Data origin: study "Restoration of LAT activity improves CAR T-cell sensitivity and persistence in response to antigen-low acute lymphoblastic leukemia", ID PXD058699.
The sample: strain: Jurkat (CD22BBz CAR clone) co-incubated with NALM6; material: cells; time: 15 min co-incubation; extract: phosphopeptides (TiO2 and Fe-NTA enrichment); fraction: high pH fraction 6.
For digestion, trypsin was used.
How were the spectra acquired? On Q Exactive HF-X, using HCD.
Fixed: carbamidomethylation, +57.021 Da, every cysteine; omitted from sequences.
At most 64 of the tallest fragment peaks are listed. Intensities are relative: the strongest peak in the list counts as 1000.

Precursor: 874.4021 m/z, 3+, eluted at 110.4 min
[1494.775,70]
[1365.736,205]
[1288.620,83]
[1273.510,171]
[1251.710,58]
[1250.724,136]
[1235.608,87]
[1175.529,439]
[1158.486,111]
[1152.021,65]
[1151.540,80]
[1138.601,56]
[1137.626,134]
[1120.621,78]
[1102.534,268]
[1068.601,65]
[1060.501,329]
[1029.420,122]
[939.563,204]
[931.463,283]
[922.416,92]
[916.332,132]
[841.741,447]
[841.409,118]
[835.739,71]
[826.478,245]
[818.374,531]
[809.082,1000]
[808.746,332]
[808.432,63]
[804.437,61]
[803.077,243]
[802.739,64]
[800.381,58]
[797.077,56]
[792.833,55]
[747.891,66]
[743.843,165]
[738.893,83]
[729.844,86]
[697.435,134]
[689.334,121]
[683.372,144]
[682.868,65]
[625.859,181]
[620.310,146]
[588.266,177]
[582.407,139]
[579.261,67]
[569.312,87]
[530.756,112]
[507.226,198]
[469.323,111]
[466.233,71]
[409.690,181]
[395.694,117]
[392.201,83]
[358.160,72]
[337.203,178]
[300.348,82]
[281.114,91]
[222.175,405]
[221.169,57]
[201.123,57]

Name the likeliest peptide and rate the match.
R[Label:13C(6)]NDDIS[Phospho]ELEDLS[Phospho]ELEDLK[Label:2H(4)]DAK[Label:2H(4)]
Estimated probability: 99%

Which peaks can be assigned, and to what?
- y2, 222.175
- y3, 337.203
- internal LED, 358.160
- b3, 392.201
- b7-H3PO4 2+, 409.690
- b8-H3PO4 2+, 466.233
- y4, 469.323
- b4, 507.226
- b9-H3PO4 2+, 530.756
- y10-H3PO4 2+, 569.312
- y5, 582.407
- b10-H3PO4 2+, 588.266
- b5, 620.310
- y11-H3PO4 2+, 625.859
- y12-H3PO4 2+, 683.372
- b6-H3PO4, 689.334
- y6, 697.435
- y13-H3PO4 2+, 747.891
- b13-H3PO4 2+, 792.833
- y14-H3PO4 2+, 804.437
- b7-H3PO4, 818.374
- y7, 826.478
- p-H3PO4 3+, 841.741
- b8-H3PO4, 931.463
- y8, 939.563
- b9-H3PO4, 1060.501
- y9, 1068.601
- y10-H3PO4, 1137.626
- b9, 1158.486
- b10-H3PO4, 1175.529
- y10, 1235.608
- b10, 1273.510
- b11-H3PO4, 1288.620
- y12-H3PO4, 1365.736
- y13-H3PO4, 1494.775